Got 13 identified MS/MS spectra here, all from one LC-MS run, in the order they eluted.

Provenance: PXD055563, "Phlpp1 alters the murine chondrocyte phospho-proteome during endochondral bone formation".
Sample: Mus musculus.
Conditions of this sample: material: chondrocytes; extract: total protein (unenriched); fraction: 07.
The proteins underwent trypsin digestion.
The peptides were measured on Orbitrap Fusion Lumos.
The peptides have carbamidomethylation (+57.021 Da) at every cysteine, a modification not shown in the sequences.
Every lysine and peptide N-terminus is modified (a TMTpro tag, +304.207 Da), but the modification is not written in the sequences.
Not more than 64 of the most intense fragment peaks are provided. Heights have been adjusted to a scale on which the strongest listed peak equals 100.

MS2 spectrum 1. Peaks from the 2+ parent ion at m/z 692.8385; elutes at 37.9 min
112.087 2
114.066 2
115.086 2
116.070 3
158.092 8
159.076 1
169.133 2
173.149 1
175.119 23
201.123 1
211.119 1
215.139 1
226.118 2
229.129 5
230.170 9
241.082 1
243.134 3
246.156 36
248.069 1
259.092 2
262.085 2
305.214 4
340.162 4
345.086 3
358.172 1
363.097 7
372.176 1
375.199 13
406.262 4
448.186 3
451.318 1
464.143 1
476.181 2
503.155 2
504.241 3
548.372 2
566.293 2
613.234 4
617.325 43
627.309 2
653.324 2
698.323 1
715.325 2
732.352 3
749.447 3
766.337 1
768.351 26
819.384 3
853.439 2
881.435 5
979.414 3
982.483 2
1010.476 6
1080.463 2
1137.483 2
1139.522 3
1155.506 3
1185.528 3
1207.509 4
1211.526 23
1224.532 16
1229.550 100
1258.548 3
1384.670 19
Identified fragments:
  112.087 imm(R-NH3)
  158.092 y(1)-NH3
  175.119 y(1)
  215.139 internal IE-CO
  229.129 y(2)-NH3
  241.082 internal EE-H2O
  243.134 internal IE
  246.156 y(2)
  248.069 internal CS
  259.092 internal EE
  305.214 cleaved tag
  345.086 internal CSD-H2O
  358.172 y(3)-NH3
  363.097 internal CSD
  372.176 internal IEE
  375.199 y(3)
  406.262 b(1)
  476.181 internal CSDI
  504.241 y(4)
  566.293 b(2)
  617.325 y(5)
  653.324 b(3)
  715.325 y(6)-NH3
  732.352 y(6)
  768.351 b(4)
  819.384 y(7)
  853.439 a(5)
  881.435 b(5)
  979.414 y(8)
  982.483 a(6)
  1010.476 b(6)
  1139.522 b(7)
  1384.670 p
Putative peptide: TCSDIEEAR
Confidence: high
Mods: only the fixed ones | Monoisotopic mass: 1383.6625 Da | Precursor mass error: -0.0 ppm | Precursor neutral mass: 1383.662 Da | Order not fixed by the main ion series: none

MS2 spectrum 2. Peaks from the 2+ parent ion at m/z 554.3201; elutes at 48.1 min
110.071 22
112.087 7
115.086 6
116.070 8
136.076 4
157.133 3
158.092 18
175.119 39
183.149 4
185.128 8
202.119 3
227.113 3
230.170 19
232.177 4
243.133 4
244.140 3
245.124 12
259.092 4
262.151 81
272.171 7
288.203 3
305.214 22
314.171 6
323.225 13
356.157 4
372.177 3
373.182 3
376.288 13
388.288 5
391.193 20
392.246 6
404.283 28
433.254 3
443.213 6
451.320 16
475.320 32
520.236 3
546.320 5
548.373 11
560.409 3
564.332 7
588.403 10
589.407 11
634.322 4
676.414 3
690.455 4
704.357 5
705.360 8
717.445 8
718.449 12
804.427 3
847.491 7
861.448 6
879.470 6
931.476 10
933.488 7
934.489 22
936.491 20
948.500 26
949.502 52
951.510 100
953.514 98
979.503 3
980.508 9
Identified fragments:
  112.087 imm(R-NH3)
  158.092 y(1)-NH3
  175.119 y(1)
  244.140 y(2)-H2O
  245.124 y(2)-NH3
  262.151 y(2)
  305.214 cleaved tag
  314.171 internal ALE
  372.177 internal LEE
  373.182 y(3)-H2O
  376.288 a(1)
  391.193 y(3)
  404.283 b(1)
  443.213 internal ALEE
  475.320 b(2)
  520.236 y(4)
  560.409 a(3)
  588.403 b(3)
  704.357 y(6)
  717.445 b(4)
Putative peptide: VALEESR
Confidence: high
Mods: only the fixed ones | Monoisotopic mass: 1106.6256 Da | Precursor mass error: +0.0 ppm | Precursor neutral mass: 1106.626 Da | Order not fixed by the main ion series: none

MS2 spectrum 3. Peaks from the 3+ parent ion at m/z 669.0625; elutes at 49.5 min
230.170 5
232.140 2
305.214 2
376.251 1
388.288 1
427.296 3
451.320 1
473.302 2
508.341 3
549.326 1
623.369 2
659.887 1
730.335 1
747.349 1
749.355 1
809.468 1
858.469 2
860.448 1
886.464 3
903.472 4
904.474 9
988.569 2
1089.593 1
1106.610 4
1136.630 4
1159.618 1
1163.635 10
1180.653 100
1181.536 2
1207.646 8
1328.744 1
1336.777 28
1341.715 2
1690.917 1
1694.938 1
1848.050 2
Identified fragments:
  305.214 cleaved tag
  451.320 y(1)
  508.341 y(2)
  549.326 b(5)²⁺
  623.369 y(3)
  809.468 y(5)
Putative peptide: KGESSVSVDGK
Confidence: fairly high
Mods: only the fixed ones | Monoisotopic mass: 2004.1673 Da | Precursor mass error: -0.8 ppm | Precursor neutral mass: 2004.166 Da | Order not fixed by the main ion series: K1-S5, S7-V8

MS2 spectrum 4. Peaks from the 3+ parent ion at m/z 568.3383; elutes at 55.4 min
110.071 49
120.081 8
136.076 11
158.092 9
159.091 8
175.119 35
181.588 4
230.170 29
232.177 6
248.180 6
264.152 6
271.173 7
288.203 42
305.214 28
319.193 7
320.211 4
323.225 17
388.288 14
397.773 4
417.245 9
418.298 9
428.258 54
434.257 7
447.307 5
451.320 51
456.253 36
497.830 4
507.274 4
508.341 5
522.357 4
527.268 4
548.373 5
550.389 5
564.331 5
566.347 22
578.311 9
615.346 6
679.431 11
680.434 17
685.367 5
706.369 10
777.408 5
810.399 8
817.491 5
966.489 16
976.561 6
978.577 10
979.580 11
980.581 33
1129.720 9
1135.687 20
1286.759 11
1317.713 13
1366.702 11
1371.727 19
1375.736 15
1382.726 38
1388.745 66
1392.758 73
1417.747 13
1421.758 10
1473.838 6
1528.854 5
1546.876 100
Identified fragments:
  136.076 imm(Y)
  158.092 y(1)-NH3
  175.119 y(1)
  271.173 y(2)-NH3
  288.203 y(2)
  305.214 cleaved tag
  397.773 b(2)²⁺
  417.245 y(3)
  447.307 b(3)²⁺
  497.830 b(4)²⁺
  810.399 y(6)
  966.489 y(8)
  1286.759 b(6)
Putative peptide: KGVTYEELR
Confidence: fairly high
Mods: only the fixed ones | Monoisotopic mass: 1701.9911 Da | Precursor mass error: +1.2 ppm | Precursor neutral mass: 1701.993 Da | Order not fixed by the main ion series: Y5-E6

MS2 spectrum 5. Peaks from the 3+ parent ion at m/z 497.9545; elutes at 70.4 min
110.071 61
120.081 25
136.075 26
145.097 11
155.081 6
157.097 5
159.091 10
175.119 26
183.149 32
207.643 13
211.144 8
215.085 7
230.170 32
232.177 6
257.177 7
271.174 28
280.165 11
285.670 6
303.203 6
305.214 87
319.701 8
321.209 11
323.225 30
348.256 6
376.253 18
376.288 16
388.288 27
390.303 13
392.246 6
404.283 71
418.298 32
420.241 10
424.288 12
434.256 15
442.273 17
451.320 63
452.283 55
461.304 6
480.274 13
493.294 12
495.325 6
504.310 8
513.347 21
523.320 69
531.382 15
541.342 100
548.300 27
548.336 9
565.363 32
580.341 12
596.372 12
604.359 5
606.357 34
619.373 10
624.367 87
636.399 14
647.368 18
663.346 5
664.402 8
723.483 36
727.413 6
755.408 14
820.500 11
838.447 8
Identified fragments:
  120.081 imm(F)
  305.214 cleaved tag
  424.288 a(1)
  451.320 y(1)
  452.283 b(1)
  495.325 a(2)
  523.320 b(2)
  548.336 y(2)-NH3
  565.363 y(2)
  596.372 a(3)
  606.357 b(3)-H2O
  619.373 y(3)-NH3
  624.367 b(3)
  636.399 y(3)
  727.413 a(4)
  755.408 b(4)
  838.447 b(5)-H2O
Putative peptide: FATMTANK
Confidence: high
Mods: only the fixed ones | Monoisotopic mass: 1490.8412 Da | Precursor mass error: +0.3 ppm | Precursor neutral mass: 1490.842 Da | Order not fixed by the main ion series: none

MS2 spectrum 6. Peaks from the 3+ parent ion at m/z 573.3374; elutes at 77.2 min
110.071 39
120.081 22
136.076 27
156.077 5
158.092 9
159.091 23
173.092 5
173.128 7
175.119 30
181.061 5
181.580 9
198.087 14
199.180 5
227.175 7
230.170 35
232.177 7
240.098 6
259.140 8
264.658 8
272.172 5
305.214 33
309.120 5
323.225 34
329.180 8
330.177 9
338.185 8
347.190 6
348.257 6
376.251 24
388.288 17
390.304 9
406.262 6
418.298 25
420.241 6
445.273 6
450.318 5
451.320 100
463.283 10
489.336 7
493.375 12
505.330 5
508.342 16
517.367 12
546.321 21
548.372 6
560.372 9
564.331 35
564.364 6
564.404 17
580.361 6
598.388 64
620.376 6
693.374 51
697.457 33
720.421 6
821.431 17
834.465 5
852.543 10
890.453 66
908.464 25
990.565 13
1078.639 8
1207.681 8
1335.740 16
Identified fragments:
  120.081 imm(F)
  305.214 cleaved tag
  329.180 internal QSI
  348.257 a(1)
  376.251 b(1)
  445.273 b(2)-H2O
  451.320 y(1)
  463.283 b(2)
  546.321 b(3)-H2O
  564.331 b(3)
  598.388 y(2)
  693.374 b(4)
  697.457 y(3)
  821.431 b(5)
  890.453 b(6)-H2O
  908.464 b(6)
Putative peptide: ASTEQSIVFK
Confidence: high
Mods: only the fixed ones | Monoisotopic mass: 1716.9907 Da | Precursor mass error: -0.2 ppm | Precursor neutral mass: 1716.990 Da | Order not fixed by the main ion series: none

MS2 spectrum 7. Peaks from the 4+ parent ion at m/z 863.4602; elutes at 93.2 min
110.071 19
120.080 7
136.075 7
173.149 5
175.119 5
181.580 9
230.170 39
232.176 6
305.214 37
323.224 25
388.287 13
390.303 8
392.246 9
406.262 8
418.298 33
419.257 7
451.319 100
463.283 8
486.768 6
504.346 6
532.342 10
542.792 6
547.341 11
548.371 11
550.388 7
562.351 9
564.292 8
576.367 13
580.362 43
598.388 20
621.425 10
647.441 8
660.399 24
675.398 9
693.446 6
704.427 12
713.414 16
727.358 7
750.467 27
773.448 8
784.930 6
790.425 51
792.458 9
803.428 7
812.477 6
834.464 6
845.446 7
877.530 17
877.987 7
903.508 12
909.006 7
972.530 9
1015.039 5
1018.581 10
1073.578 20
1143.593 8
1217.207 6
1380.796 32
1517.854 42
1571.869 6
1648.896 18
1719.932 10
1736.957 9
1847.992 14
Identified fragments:
  305.214 cleaved tag
  390.303 a(1)
  418.298 b(1)
  451.319 y(1)
  547.341 b(2)
  562.351 y(2)-H2O
  580.362 y(2)
  675.398 b(3)
  693.446 y(3)
  750.467 y(4)
  790.425 b(4)
  903.508 b(5)
  909.006 b(13)²⁺
  972.530 b(6)-H2O
  1015.039 b(15)²⁺
  1073.578 b(7)-H2O
  1143.593 b(18)²⁺
Putative peptide: LEQDLSTIQSIQRPDAEGASEQGLEK
Confidence: fairly high
Mods: only the fixed ones | Monoisotopic mass: 3449.8135 Da | Precursor mass error: -0.5 ppm | Precursor neutral mass: 3449.812 Da | Order not fixed by the main ion series: S6-R13, P14-D15, A16-G18, A19-Q22

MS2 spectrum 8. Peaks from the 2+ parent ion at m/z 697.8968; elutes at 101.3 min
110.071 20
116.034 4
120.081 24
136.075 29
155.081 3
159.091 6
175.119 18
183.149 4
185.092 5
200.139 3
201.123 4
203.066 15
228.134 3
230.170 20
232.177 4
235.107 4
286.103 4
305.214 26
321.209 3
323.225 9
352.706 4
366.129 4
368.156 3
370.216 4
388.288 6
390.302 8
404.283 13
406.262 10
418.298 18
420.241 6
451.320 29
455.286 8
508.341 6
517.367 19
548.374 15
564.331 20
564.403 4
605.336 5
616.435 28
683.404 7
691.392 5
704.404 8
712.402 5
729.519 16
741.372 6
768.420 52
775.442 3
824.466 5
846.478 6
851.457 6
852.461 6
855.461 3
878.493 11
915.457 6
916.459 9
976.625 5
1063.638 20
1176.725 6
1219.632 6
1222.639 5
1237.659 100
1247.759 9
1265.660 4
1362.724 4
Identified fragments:
  120.081 imm(F)
  159.091 imm(W)
  175.119 y(1)
  305.214 cleaved tag
  605.336 b(3)
  691.392 y(6)
  704.404 b(4)
  775.442 b(5)
  846.478 b(6)
Putative peptide: GGWVAALNFR
Confidence: fairly high
Mods: only the fixed ones | Monoisotopic mass: 1393.7791 Da | Precursor mass error: -0.0 ppm | Precursor neutral mass: 1393.779 Da | Order not fixed by the main ion series: G1-W3, L7-F9
Likely interfering peptide: VLVIPSSNVSITTSTIR [z=3] - b(2) 517.367, b(3) 616.435, b(4) 729.519, y(8) 878.493, y(13) 1362.724

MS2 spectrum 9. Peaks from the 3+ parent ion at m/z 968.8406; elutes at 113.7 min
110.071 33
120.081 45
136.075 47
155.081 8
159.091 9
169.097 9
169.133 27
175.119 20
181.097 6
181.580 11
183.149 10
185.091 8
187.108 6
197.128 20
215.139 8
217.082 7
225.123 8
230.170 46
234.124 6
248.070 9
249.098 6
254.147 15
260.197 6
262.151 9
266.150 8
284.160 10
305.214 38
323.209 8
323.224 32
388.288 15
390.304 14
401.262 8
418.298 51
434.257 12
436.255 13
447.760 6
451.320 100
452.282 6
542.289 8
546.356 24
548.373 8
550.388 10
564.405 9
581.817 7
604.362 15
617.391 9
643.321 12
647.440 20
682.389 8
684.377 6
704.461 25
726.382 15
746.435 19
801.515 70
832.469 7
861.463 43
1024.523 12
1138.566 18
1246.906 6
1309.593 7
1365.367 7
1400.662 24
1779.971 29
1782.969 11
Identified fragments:
  120.081 imm(F)
  136.075 imm(Y)
  155.081 internal PG
  169.097 internal VS-H2O
  169.133 internal PV-CO
  187.108 internal VS
  197.128 internal PV
  248.070 internal SC
  266.150 internal PVS-H2O
  284.160 internal PVS
  305.214 cleaved tag
  390.304 a(1)
  401.262 y(5)²⁺
  418.298 b(1)
  451.320 y(1)
  546.356 b(2)
  550.388 y(2)
  617.391 b(3)
  647.440 y(3)
  704.461 y(4)
  746.435 b(4)
  801.515 y(5)
  861.463 b(5)
  1024.523 b(6)
  1138.566 b(7)
  1400.662 b(9)
Putative peptide: LQAEDYNFDFPVSCLPGPVK
Confidence: high
Mods: only the fixed ones | Monoisotopic mass: 2903.5025 Da | Precursor mass error: -0.9 ppm | Precursor neutral mass: 2903.500 Da | Order not fixed by the main ion series: F8-D9, F10-L15

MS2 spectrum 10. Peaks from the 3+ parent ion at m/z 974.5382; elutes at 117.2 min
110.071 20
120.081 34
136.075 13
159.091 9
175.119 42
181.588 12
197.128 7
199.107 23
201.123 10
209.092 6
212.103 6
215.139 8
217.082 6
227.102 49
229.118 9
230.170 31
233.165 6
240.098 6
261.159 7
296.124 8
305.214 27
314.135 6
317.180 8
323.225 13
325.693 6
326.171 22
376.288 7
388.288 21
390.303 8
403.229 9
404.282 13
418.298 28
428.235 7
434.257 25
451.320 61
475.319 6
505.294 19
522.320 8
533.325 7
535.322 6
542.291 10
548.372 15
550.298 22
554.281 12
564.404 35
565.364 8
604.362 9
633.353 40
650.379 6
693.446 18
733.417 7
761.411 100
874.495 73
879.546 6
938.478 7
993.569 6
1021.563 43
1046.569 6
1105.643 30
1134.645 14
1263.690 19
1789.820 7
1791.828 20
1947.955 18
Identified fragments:
  120.081 imm(F)
  199.107 internal EP-CO
  201.123 internal EV-CO
  209.092 internal EP-H2O
  217.082 internal ES
  227.102 internal EP
  229.118 internal EV
  233.165 internal LF-CO
  261.159 internal LF
  296.124 internal PES-H2O
  305.214 cleaved tag
  314.135 internal PES
  326.171 internal PEV
  434.257 b(1)
  451.320 y(1)
  505.294 b(2)
  554.281 internal PEVLD
  564.404 y(2)
  633.353 b(3)
  693.446 y(3)
  733.417 a(4)
  761.411 b(4)
  874.495 b(5)
  879.546 y(5)
  993.569 a(6)
  1021.563 b(6)
  1105.643 y(7)
  1134.645 b(7)
  1263.690 b(8)
Putative peptide: EAQQLFLEPEVLDPESVELK
Confidence: high
Mods: only the fixed ones | Monoisotopic mass: 2920.5931 Da | Precursor mass error: -0.1 ppm | Precursor neutral mass: 2920.593 Da | Order not fixed by the main ion series: P9-D13, P14-E15, S16-V17

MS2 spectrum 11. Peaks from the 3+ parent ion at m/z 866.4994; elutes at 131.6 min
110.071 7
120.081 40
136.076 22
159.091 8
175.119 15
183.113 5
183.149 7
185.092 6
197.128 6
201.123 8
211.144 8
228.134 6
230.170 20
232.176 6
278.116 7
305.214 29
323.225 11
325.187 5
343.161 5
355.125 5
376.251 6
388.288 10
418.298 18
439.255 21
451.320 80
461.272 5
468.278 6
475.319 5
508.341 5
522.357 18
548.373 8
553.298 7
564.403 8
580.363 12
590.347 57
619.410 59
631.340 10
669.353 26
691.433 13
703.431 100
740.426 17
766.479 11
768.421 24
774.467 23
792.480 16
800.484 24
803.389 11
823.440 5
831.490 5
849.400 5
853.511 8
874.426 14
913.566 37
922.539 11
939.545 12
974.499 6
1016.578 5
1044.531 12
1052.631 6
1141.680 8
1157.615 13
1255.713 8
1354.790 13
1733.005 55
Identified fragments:
  120.081 imm(F)
  136.076 imm(Y)
  183.149 internal IP-CO
  211.144 internal IP
  228.134 internal IN
  278.116 internal NY
  305.214 cleaved tag
  343.161 internal LDN
  439.255 internal LDIP
  451.320 y(1)
  475.319 b(2)
  522.357 y(2)
  553.298 internal PLLDN
  590.347 b(3)
  619.410 y(3)
  703.431 b(4)
  766.479 y(4)
  800.484 b(5)
  853.511 y(5)
  913.566 b(6)
  1016.578 y(6)
  1141.680 b(8)
  1255.713 b(9)
  1354.790 b(10)
Putative peptide: GLDIPLLDNVINYSFPAK
Confidence: high
Mods: only the fixed ones | Monoisotopic mass: 2596.4762 Da | Precursor mass error: +0.1 ppm | Precursor neutral mass: 2596.476 Da | Order not fixed by the main ion series: G1-L2, L7-D8, I11-N12

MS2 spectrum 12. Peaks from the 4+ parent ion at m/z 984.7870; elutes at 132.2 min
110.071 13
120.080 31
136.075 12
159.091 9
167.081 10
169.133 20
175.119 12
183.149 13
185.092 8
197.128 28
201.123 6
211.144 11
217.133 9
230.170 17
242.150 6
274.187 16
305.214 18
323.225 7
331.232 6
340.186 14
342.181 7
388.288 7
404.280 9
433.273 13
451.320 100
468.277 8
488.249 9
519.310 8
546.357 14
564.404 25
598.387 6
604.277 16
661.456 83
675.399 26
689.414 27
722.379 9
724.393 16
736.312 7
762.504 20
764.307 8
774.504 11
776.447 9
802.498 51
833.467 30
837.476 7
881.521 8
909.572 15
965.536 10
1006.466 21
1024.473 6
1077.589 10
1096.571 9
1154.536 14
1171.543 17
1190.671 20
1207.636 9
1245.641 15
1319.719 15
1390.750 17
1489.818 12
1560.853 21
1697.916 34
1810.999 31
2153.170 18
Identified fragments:
  110.071 imm(H)
  120.080 imm(F)
  167.081 internal SP-H2O
  169.133 internal PV-CO
  183.149 internal LP-CO
  185.092 internal SP
  197.128 internal PV
  211.144 internal LP
  242.150 internal AVA
  305.214 cleaved tag
  331.232 y(3)²⁺
  342.181 internal PPF
  433.273 b(1)
  451.320 y(1)
  546.357 b(2)
  564.404 y(2)
  604.277 internal PPFFD
  661.456 y(3)
  675.399 b(3)
  762.504 y(4)
  764.307 internal PPFFDC
  776.447 b(4)
  833.467 b(5)
  909.572 y(5)
  1077.589 b(7)
  1190.671 b(8)
  1207.636 b(19)²⁺
  1319.719 b(9)
  1390.750 b(10)
  1489.818 b(11)
  1560.853 b(12)
  1697.916 b(13)
  1810.999 b(14)
Putative peptide: QIETGPFLEAVAHLPPFFDCLGSPVFTPIK
Confidence: high
Mods: only the fixed ones | Monoisotopic mass: 3935.1193 Da | Precursor mass error: -0.1 ppm | Precursor neutral mass: 3935.119 Da | Order not fixed by the main ion series: P6-F7, P15-D19, C20-V25

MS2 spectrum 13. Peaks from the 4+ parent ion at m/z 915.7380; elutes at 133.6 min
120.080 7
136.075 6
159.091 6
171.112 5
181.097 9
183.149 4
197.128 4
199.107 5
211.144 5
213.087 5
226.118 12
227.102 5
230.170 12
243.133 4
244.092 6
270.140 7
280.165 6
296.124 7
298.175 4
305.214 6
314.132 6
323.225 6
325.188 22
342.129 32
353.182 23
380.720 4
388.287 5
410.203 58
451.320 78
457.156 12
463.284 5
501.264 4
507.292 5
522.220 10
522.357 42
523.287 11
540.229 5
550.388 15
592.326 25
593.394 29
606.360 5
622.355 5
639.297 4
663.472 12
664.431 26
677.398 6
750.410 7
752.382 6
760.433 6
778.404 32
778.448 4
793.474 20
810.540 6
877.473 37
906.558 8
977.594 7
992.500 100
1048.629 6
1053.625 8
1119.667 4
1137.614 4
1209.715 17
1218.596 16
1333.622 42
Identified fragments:
  159.091 imm(W)
  171.112 internal LG
  181.097 internal PT-H2O
  199.107 internal PT
  213.087 internal DP
  227.102 internal PE
  243.133 internal EL
  244.092 internal EN
  280.165 internal PTV-H2O
  298.175 internal PTV
  305.214 cleaved tag
  342.129 internal DPE
  451.320 y(1)
  457.156 internal DPED
  463.284 b(2)
  522.357 y(2)
  540.229 internal PEDPT
  592.326 b(3)
  593.394 y(3)
  639.297 internal PEDPTV
  664.431 y(4)
  750.410 a(4)
  778.404 b(4)
  793.474 y(5)
  877.473 b(5)
  906.558 y(6)
  977.594 y(7)
  992.500 b(6)
  1048.629 y(8)
  1119.667 y(9)
  1218.596 b(8)
  1333.622 b(9)
Putative peptide: GTEWVDPEDPTVIAENELLGAAAAIEAAAK
Confidence: high
Mods: only the fixed ones | Monoisotopic mass: 3658.9227 Da | Precursor mass error: +0.0 ppm | Precursor neutral mass: 3658.923 Da | Order not fixed by the main ion series: G1-T2, P7-E8, P10-A21